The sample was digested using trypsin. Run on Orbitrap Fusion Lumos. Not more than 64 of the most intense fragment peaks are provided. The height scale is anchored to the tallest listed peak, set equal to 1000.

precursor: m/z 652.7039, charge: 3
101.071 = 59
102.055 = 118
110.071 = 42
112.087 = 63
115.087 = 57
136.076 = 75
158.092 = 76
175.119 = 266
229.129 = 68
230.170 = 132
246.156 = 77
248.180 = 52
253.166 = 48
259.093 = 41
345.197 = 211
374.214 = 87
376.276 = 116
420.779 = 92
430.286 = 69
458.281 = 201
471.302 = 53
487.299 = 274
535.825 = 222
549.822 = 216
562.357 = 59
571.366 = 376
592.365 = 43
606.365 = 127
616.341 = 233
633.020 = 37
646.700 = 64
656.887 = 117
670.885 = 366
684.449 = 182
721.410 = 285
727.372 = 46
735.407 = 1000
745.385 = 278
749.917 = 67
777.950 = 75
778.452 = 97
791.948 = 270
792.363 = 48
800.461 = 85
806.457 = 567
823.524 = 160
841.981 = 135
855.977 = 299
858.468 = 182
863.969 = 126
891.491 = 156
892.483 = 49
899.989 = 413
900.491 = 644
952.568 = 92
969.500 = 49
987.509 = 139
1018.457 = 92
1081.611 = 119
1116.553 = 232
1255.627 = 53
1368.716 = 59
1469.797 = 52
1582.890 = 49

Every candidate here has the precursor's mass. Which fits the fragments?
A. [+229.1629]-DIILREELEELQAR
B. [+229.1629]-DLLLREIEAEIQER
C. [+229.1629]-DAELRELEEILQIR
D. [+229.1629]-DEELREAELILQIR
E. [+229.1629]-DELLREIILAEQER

A
Matched b and y ions: 25 for A, 13 for B, 4 for C, 4 for D and 8 for E.

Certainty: very strong
Matched peaks:
y1: 175.119
y2: 246.156
y3: 374.214
y4: 487.299
y5: 616.341
y6: 745.385
y7: 858.468
y8: 987.509
y9: 1116.553
y12 2+: 749.917
y13 2+: 806.457
b1: 345.197
b2: 458.281
b3: 571.366
b4: 684.449
b5 2+: 420.779
b7 2+: 549.822
b8 2+: 606.365
b9 2+: 670.885
b10: 1469.797
b10 2+: 735.407
b11: 1582.890
b11 2+: 791.948
b12 2+: 855.977
b13 2+: 891.491
y1-NH3: 158.092
y2-NH3: 229.129
y6-H2O: 727.372
y8-H2O: 969.500
y10-NH3: 1255.627
y11-NH3: 1368.716
b5-NH3: 823.524
b6-NH3: 952.568
b7-NH3: 1081.611
a2: 430.286
precursor-H2O 3+: 646.700
internal-EE: 259.093
Imm-Q: 101.071
Imm-E: 102.055
Imm-R-NH3: 112.087
intact tag: 230.170